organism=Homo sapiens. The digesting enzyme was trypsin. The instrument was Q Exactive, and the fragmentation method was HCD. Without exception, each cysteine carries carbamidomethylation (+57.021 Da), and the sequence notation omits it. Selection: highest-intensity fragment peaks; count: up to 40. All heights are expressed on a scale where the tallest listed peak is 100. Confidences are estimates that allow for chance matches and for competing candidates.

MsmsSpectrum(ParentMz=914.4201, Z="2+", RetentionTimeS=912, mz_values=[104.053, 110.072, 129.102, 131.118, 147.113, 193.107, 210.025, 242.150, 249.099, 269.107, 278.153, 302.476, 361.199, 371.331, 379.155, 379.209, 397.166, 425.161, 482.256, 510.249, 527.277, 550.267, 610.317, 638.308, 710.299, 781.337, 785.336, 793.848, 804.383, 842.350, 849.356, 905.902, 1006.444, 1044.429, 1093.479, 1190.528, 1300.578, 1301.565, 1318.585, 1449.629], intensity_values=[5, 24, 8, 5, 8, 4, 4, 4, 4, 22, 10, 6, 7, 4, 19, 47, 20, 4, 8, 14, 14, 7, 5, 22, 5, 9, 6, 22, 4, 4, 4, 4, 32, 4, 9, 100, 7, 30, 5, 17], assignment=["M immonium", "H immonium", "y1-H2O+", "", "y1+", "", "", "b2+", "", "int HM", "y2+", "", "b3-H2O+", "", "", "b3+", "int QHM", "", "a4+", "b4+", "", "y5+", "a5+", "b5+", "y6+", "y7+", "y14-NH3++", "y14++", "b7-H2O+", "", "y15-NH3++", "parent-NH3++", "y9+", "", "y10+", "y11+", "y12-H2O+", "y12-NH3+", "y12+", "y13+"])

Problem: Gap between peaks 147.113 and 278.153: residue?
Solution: The gap comes to 131.040. The residue that fits is methionine (M), residue mass 131.040.

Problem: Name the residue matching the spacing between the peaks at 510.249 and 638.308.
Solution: The separation is 128.059, consistent with glutamine (Q) at residue mass 128.059.

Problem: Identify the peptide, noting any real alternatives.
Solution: IQHMQPSPQACNSAMK, 99%